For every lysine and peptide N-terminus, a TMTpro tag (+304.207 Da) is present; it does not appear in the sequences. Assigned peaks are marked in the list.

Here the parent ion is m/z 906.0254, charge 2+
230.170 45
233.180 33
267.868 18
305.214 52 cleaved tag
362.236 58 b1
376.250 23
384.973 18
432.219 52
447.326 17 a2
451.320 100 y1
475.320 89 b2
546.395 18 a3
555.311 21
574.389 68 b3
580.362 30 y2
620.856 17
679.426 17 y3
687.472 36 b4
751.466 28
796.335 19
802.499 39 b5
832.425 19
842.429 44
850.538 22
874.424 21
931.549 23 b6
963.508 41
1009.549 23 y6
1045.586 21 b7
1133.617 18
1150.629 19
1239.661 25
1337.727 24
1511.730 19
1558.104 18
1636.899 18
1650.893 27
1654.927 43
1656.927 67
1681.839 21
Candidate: GLVLDENSVEK (secure, 99%)
Formula: C67[13C]14H137N15[15N]4O26
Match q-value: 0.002
From protein: Extracellular matrix organizing protein FRAS1 (Fras1, Q80T14)
Position in protein: 2209-2219
Precursor neutral mass: 1810.036 Da
Order not fixed by the main ion series: none

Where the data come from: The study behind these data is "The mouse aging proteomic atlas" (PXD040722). Taxonomy: Mus musculus. Experimental condition: strain: C57BL/6J; genotype: wild type; mixed in run: ages 6, 15, 24 and 30 months. Protease used: trypsin. Acquisition was done on Orbitrap Fusion Lumos.